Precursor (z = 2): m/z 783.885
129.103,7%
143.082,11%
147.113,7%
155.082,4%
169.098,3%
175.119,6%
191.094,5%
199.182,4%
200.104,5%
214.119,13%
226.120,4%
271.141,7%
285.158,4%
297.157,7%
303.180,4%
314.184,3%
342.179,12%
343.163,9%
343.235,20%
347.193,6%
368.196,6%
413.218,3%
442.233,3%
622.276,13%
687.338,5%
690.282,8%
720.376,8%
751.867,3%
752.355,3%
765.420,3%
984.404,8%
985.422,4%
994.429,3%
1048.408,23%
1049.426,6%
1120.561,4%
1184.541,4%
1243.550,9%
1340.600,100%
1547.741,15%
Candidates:
- LLPPGGEESPQDAEK [probable, 90%]
Modified residues: none | Theoretical neutral mass: 1565.7573 Da | Bond coverage: 5 of 14 | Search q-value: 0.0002 | Protein: DUF3558 domain-containing protein (SRIMR7_21610, A0ABY3Z3Q4)
Assignments:
129.103,7% y1-H2O
143.082,11% unknown
147.113,7% y1
155.082,4% unknown
169.098,3% unknown
175.119,6% unknown
191.094,5% unknown
199.182,4% a2
200.104,5% unknown
214.119,13% unknown
226.120,4% unknown
271.141,7% unknown
285.158,4% unknown
297.157,7% unknown
303.180,4% unknown
314.184,3% unknown
342.179,12% unknown
343.163,9% unknown
343.235,20% unknown
347.193,6% y3
368.196,6% unknown
413.218,3% unknown
442.233,3% unknown
622.276,13% y12²⁺
687.338,5% y6
690.282,8% unknown
720.376,8% unknown
751.867,3% unknown
752.355,3% unknown
765.420,3% unknown
984.404,8% unknown
985.422,4% unknown
994.429,3% unknown
1048.408,23% unknown
1049.426,6% unknown
1120.561,4% unknown
1184.541,4% unknown
1243.550,9% y12
1340.600,100% y13
1547.741,15% unknown

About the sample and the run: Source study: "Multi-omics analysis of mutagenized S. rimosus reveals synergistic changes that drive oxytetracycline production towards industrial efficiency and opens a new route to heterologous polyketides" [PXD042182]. Species of origin: Streptomyces rimosus subsp. rimosus. Sample conditions: material: cells. Protein digestion was performed with trypsin. Run on Q Exactive HF. The peak lists were processed by MaxQuant, which moves fragments of known charge to their 1+ m/z.